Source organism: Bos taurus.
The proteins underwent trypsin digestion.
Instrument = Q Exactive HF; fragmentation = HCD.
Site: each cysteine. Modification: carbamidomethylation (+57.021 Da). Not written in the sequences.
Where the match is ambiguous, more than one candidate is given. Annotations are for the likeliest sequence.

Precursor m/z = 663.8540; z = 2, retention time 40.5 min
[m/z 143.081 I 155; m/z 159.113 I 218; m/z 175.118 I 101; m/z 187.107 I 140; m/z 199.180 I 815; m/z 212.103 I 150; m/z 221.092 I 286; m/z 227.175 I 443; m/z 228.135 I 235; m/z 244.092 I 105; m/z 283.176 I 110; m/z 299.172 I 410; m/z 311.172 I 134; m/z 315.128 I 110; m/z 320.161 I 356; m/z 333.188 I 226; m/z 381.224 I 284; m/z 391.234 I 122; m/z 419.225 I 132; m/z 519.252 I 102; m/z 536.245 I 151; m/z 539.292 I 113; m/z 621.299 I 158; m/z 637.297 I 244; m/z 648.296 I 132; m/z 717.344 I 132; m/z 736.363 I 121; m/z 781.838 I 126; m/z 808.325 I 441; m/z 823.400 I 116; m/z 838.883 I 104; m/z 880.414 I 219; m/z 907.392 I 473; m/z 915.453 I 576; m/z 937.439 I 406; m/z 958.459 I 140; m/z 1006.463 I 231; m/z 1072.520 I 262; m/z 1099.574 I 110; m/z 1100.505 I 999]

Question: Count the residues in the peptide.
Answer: It has 13 residues.

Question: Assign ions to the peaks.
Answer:
- 175.118: y1
- 333.188: y3
- 519.252: y5
- 915.453: y9
- 1099.574: y11
- 228.135: b2
- 299.172: b3

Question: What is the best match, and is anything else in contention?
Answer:
* VQALPTPTAN(deam)GTR - secure, 98%

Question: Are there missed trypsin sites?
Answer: The peptide contains none.

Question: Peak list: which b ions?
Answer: b2 and b3.

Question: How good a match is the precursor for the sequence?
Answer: Referenced to the computed m/z of 663.8542, the error is -0.4 ppm.